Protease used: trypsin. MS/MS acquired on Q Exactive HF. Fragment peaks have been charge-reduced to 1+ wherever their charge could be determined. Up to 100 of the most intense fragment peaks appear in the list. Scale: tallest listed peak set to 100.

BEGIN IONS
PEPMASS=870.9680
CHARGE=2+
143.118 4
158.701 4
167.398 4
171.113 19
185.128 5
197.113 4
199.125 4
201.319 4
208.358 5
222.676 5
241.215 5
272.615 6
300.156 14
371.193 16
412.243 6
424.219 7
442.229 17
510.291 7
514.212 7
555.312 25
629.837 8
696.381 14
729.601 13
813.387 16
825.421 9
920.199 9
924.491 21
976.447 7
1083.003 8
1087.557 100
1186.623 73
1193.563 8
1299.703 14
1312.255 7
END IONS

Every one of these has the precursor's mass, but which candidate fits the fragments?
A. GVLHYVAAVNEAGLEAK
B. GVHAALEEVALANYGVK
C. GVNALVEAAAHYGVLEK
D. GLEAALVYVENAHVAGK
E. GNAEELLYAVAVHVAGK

Best fit: D
The matched b and y ions number 0 for A, 0 for B, 0 for C, 11 for D and 0 for E.

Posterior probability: 99%
Explained peaks: 143.118 [a2], 171.113 [b2], 185.128 [int. AL], 300.156 [b3], 371.193 [b4], 424.219 [b5-H2O], 442.229 [b5], 555.312 [b6], 696.381 [y7], 825.421 [y8], 924.491 [y9], 1087.557 [y10], 1186.623 [y11], 1299.703 [y12]